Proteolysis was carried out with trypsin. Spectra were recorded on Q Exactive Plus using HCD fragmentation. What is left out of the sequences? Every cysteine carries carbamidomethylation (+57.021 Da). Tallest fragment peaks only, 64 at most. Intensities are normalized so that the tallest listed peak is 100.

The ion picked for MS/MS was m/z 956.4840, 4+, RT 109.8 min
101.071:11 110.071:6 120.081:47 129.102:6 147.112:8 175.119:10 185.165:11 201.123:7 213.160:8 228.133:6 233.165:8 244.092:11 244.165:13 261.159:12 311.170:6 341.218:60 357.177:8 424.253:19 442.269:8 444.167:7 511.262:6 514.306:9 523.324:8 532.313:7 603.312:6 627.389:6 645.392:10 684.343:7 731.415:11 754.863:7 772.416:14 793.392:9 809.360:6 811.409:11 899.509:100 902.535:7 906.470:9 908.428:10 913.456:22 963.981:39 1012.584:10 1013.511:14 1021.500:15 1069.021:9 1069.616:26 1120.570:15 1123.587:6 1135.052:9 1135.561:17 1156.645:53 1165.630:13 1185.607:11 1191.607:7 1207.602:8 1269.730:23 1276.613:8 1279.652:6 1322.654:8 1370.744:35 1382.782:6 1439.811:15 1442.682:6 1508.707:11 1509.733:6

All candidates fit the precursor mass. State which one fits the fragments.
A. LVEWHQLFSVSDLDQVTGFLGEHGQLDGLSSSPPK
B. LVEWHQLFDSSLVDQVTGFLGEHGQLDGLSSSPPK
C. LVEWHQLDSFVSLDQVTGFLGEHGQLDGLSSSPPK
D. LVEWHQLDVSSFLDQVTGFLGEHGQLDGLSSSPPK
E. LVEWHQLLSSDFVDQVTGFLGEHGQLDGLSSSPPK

D - LVEWHQLDVSSFLDQVTGFLGEHGQLDGLSSSPPK. The number of matched b and y ions is 17 for A, 16 for B, 19 for C, 21 for D and 16 for E.

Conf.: 99%
What each peak is: 147.112 -> y1+; 244.165 -> y2+; 341.218 -> y3+; 772.416 -> y8+; 1185.607 -> y12+; 1322.654 -> y13+; 1508.707 -> y15+; 754.863 -> y15++; 811.409 -> y16++; 913.456 -> y18++; 963.981 -> y19++; 1013.511 -> y20++; 1135.052 -> y22++; 1191.607 -> y23++; 213.160 -> b2+; 793.392 -> b6+; 906.470 -> b7+; 1021.500 -> b8+; 511.262 -> b8++; 1120.570 -> b9+; 1207.602 -> b10+; 129.102 -> y1-H2O+; 1069.021 -> y21-NH3++; 1276.613 -> b11-H2O+; 185.165 -> a2+; 201.123 -> int(VT); 228.133 -> int(QV); 233.165 -> int(FL-CO); 244.092 -> int(DQ); 261.159 -> int(FL); 357.177 -> int(QLD); 101.071 -> imm Q; 110.071 -> imm H; 120.081 -> imm F; 1135.561 -> y22++ isotope